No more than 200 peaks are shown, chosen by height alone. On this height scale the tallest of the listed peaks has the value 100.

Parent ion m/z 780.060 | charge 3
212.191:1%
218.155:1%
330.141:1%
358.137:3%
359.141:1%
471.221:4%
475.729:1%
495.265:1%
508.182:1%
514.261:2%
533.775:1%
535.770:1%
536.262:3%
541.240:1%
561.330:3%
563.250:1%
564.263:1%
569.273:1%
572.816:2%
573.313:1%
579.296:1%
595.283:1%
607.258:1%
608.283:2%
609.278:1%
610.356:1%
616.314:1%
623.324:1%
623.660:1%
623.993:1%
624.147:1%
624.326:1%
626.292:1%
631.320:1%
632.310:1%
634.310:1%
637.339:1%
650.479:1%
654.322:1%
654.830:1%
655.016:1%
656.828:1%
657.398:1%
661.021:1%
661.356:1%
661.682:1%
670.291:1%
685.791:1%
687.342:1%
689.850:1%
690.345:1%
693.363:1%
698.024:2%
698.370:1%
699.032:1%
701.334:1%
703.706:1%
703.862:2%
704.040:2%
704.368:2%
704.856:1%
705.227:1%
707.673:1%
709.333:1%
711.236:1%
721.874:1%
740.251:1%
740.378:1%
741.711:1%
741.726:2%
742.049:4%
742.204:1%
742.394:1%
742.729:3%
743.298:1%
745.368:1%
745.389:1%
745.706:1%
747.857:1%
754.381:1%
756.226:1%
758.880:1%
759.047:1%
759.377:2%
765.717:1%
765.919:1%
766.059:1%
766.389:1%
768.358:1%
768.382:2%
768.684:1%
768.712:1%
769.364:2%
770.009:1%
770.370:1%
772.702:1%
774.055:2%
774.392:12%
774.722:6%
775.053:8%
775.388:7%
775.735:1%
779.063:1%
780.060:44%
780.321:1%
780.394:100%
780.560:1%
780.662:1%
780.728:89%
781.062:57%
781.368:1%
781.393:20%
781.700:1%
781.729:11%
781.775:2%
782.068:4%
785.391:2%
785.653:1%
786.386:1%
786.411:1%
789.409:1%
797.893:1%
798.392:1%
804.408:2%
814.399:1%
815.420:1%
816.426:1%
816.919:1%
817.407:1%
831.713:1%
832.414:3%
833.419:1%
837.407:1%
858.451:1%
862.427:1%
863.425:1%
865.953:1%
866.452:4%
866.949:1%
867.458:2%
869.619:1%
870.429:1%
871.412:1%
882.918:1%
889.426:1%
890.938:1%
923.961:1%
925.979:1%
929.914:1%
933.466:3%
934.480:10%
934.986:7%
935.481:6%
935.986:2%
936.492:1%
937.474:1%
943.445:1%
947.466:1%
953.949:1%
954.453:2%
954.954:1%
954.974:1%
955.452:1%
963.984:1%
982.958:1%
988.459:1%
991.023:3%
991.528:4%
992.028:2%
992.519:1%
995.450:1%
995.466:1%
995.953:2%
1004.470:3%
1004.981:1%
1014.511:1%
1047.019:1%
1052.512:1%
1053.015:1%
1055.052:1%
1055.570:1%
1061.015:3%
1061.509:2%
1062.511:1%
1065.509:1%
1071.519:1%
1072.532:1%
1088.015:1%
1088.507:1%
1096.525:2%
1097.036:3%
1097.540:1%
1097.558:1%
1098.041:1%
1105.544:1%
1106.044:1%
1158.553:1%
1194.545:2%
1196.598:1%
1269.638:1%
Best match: DNQIHTLQDEIARQDETIAK - very high, 99%
Mods: none | Molecular formula: C97H160N30O37 | Theoretical neutral mass: 2337.1561 Da | Intensity explained: 71% | Bond coverage: 16 of 19 | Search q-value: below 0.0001 | Order not shown by the fragments: D1-N2, A12-R13, Q14-D15
Marked peaks: y5 at 561.330, y7 +QD at 804.408, y10²⁺ +IAR at 572.816, y11²⁺ +E at 637.339, y13²⁺ +QD at 758.880, y14²⁺ +L at 815.420, y15²⁺ +T at 865.953, y16²⁺ +H at 934.480, y17²⁺ +I at 991.023, y17³⁺ at 661.021, y18²⁺ +Q at 1055.052, y18³⁺ at 703.706, b3 +DNQ at 358.137, b4 +I at 471.221, b5 +H at 608.283, b6 +T at 709.333, b8²⁺ +LQ at 475.729, b9 +D at 1065.509, b10 +E at 1194.545, b11²⁺ +I at 654.322, b15²⁺ at 889.426, b16²⁺ +E at 953.949, b17²⁺ +T at 1004.470, b18²⁺ +I at 1061.015, b19²⁺ +A at 1096.525, y7-H2O at 786.411, y9-NH3 at 1014.511, y16-NH3²⁺ at 925.979, b13-NH3²⁺ at 759.377, b17-H2O²⁺ at 995.450, b17-NH3²⁺ at 995.953, b18-NH3²⁺ at 1052.512, b19-NH3²⁺ at 1088.015, a3 at 330.141, p-H2O³⁺ at 774.055, p-NH3³⁺ at 774.392, p³⁺ at 780.060, b3+i at 359.141, y10²⁺+i at 573.313, b11²⁺+i at 654.830, y17³⁺+i at 661.356, y18³⁺+i at 704.040, y18³⁺+2i at 704.368, p-NH3³⁺+i at 774.722, p-NH3³⁺+2i at 775.053, p-NH3³⁺+3i at 775.388, p³⁺+i at 780.394, p³⁺+2i at 780.728, p³⁺+3i at 781.062, y16²⁺+i at 934.986, y16²⁺+2i at 935.481, y16²⁺+3i at 935.986, b16²⁺+i at 954.453, b16²⁺+2i at 954.954, b16²⁺+3i at 955.452, y17²⁺+i at 991.528, y17²⁺+2i at 992.028, b17²⁺+i at 1004.981, b18-NH3²⁺+i at 1053.015, b18²⁺+i at 1061.509, b19-NH3²⁺+i at 1088.507, b19²⁺+i at 1097.036, b19²⁺+2i at 1097.540, b19²⁺+3i at 1098.041

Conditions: The analysed material came from Adineta vaga. Conditions of this sample: material: whole animal soluble protein extract. The proteins were cleaved with trypsin. The spectra were recorded on timsTOF Pro.